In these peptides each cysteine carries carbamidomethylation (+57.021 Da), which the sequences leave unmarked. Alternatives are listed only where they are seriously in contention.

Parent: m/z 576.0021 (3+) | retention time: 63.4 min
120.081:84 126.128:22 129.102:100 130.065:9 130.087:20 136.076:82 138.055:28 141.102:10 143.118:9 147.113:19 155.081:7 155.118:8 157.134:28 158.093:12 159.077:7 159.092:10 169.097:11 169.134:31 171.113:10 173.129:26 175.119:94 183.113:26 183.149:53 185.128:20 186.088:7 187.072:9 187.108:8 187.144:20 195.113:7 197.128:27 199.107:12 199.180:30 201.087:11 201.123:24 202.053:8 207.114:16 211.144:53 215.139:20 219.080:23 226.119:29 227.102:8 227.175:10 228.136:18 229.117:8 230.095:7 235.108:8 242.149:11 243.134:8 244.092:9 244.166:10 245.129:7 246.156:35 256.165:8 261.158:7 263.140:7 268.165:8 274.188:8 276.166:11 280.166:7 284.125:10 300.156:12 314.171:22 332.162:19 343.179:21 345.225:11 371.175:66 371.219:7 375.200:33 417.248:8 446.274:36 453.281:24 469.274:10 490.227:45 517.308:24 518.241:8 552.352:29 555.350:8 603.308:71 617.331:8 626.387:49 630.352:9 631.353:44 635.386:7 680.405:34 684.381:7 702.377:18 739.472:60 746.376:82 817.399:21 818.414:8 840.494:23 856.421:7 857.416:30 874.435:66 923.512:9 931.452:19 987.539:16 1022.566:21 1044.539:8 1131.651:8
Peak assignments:
175.119  y1
274.188  y2
345.225  y3
446.274  y4
517.308  y5
631.353  y6
746.376  y7
874.435  y8
555.350  b5
626.387  b6
739.472  b7
158.093  y1-NH3
856.421  y8-H2O
857.416  y8-NH3
256.165  internal-LAA
314.171  internal-ELA
Call: LKELAAIIQDNATAVR
Probability correct: 0.99
Elemental formula: C75H132N22O24; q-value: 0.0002; Source protein: Methyl-accepting chemotaxis protein (MXAN_0878, Q1DDY4); Protein positions: 556-571; Taxon: Myxococcus xanthus; Precursor neutral mass: 1724.984 Da; Stretches of unproven order: L1-A5

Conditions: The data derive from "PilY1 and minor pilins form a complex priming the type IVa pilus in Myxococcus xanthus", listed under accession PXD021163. Species sampled: Myxococcus xanthus DK 1622. Sample conditions: strain: DK1622 derivative. The digesting enzyme was trypsin. Source instrument: Q Exactive.